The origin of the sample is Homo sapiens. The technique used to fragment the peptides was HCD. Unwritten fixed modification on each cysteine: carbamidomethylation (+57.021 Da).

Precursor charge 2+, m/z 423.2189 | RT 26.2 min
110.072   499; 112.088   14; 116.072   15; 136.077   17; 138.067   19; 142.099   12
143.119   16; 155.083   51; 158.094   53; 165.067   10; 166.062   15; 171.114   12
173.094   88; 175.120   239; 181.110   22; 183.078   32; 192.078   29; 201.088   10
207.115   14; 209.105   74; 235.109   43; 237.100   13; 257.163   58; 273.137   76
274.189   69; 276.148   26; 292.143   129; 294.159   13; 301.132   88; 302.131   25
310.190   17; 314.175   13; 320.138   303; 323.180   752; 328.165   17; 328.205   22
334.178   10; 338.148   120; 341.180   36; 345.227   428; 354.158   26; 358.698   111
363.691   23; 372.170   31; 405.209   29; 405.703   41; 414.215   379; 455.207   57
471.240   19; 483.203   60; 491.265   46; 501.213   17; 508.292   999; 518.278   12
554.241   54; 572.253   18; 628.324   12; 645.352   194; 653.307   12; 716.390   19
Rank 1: EAHYAVR (prob. 99%)
Calculated monoisotopic mass: 844.4192 Da
Matched intensity: 88%
Organism: Homo sapiens
Precursor neutral mass: 844.423 Da
Assigned peaks: 110.072: immonium H | 112.088: immonium R-NH3 | 136.077: immonium Y | 143.119: internal AV-CO | 158.094: y1-NH3 | 171.114: internal AV | 173.094: a2 | 175.120: y1 | 181.110: internal AH-CO | 183.078: b2-H2O | 201.088: b2 | 207.115: internal YA-CO | 209.105: internal AH | 235.109: internal YA | 257.163: y2-NH3 | 273.137: internal HY-CO | 274.189: y2 | 301.132: internal HY | 320.138: b3-H2O | 323.180: y5(2+) | 334.178: internal YAV | 338.148: b3 | 345.227: y3 | 358.698: y6(2+) | 372.170: internal AHY | 414.215: parent-H2O(2+) | 471.240: internal HYAV | 483.203: b4-H2O | 491.265: y4-NH3 | 501.213: b4 | 508.292: y4 | 554.241: b5-H2O | 572.253: b5 | 628.324: y5-NH3 | 645.352: y5 | 653.307: b6-H2O | 716.390: y6